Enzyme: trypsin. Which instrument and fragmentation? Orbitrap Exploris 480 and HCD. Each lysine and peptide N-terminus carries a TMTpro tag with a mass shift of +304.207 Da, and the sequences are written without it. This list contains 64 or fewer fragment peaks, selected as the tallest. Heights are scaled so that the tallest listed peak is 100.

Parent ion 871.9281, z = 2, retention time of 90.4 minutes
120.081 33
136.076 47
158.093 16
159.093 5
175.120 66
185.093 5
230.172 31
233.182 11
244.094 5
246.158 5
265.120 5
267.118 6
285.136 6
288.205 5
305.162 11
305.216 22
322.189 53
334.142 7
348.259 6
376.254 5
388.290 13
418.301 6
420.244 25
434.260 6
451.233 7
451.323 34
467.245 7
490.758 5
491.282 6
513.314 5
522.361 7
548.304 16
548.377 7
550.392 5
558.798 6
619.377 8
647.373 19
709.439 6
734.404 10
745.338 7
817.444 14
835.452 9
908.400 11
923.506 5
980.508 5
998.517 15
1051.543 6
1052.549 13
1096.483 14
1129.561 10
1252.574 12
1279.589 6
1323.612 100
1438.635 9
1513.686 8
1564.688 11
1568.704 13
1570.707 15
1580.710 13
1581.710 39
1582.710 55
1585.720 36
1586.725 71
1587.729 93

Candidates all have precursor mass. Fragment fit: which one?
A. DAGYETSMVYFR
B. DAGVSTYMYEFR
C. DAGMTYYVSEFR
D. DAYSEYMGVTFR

B.

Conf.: 99%
Matched peaks:
175.12	y1
322.19	y2
451.23	y3
745.34	y5
908.40	y6
1096.48	y8
1252.57	y10
1323.61	y11
420.24	b1
491.28	b2
548.30	b3
647.37	b4
734.40	b5
835.45	b6
998.52	b7
1129.56	b8
158.09	y1-17
305.16	y2-17
817.44	b6-18
980.51	b7-18
619.38	a4
265.12	internal TY
120.08	immonium F
136.08	immonium Y
305.22	whole tag